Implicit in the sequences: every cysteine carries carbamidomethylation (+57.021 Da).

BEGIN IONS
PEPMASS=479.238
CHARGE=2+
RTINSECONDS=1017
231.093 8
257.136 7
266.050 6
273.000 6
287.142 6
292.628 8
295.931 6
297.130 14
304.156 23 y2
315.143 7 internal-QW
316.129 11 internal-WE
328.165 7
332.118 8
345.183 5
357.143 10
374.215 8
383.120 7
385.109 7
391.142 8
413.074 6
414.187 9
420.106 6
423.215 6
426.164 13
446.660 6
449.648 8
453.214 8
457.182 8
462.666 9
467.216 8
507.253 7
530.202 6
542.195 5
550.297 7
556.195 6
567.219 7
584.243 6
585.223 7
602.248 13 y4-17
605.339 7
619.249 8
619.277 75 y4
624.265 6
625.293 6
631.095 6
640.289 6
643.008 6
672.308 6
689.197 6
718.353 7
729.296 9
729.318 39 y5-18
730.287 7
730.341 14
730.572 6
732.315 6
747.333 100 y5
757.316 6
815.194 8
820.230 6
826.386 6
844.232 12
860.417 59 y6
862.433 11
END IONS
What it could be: {"PIQWEER": "90%"}
Modified residues: none
Molecular formula: C43H64N12O13
Theoretical neutral mass: 956.4716 Da
Matched intensity: 44%
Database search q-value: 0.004
Precursor neutral mass: 956.461 Da
Termini: one end was not made by the enzyme
Order not fixed by the main ion series: W4-E5, E6-R7

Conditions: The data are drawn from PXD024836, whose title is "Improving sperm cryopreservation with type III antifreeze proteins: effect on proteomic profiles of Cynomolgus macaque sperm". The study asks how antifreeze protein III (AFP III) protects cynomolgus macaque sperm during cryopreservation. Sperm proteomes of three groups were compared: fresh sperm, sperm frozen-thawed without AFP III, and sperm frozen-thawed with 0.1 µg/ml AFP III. The sample: organism: Macaca fascicularis; material: sperm. Protease used: trypsin. Mass spectrometer: timsTOF Pro.